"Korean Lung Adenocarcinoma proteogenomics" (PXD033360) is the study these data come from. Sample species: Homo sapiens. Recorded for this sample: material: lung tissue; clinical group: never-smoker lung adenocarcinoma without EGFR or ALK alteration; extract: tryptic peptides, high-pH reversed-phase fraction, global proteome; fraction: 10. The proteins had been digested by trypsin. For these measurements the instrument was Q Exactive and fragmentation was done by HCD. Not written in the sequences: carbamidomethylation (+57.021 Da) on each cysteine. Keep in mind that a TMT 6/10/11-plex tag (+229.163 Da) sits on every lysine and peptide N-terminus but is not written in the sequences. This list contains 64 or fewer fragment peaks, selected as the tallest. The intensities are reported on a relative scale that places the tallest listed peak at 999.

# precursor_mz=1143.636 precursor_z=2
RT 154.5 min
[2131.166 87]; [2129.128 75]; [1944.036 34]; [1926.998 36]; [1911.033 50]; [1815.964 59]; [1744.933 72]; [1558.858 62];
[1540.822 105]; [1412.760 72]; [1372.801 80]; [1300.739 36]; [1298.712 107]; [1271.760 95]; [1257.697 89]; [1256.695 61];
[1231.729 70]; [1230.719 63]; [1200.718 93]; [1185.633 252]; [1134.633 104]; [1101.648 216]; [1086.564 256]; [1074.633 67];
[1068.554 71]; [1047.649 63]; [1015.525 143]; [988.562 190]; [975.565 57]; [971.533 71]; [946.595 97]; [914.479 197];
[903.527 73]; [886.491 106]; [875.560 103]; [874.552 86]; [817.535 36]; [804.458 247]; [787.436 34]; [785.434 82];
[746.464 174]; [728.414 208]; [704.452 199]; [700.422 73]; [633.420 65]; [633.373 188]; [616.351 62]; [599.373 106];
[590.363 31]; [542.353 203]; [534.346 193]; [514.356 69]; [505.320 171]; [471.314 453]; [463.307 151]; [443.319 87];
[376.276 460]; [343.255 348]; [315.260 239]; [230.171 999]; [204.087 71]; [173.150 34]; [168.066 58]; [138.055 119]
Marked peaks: 376.276 = y1 +K, 505.320 = y2 +E, 633.373 = y3 +Q, 746.464 = y4 +L, 988.562 = y6 +NQ, 1101.648 = y7 +L, 1200.718 = y8 +V, 1271.760 = y9 +A, 1372.801 = y10 +T, 1558.858 = y12 +GE, 1744.933 = y14 +GE, 1815.964 = y15 +A, 1944.036 = y16 +Q, 343.255 = b1 +I, 471.314 = b2 +Q, 542.353 = b3 +A, 599.373 = b4 +G, 728.414 = b5 +E, 785.434 = b6 +G, 914.479 = b7 +E, 1015.525 = b8 +T, 1086.564 = b9 +A, 1185.633 = b10 +V, 1298.712 = b11 +L, 1412.760 = b12 +N, 1540.822 = b13 +Q, 616.351 = y3-NH3, 971.533 = y6-NH3, 1926.998 = y16-NH3, 1068.554 = b9-H2O, 315.260 = a1, 443.319 = a2, 514.356 = a3, 700.422 = a5, 1134.633 = prec-H2O^2, 230.171 = intact tag
Sequence: IQAGEGETAVLNQLQEK (near certain, 99%)
Mods: only the fixed ones
Molecular formula: C93[13C]8H170N24[15N]2O33
Explained intensity: 72%
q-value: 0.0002
Organism: Homo sapiens
Residues the ladder does not order: none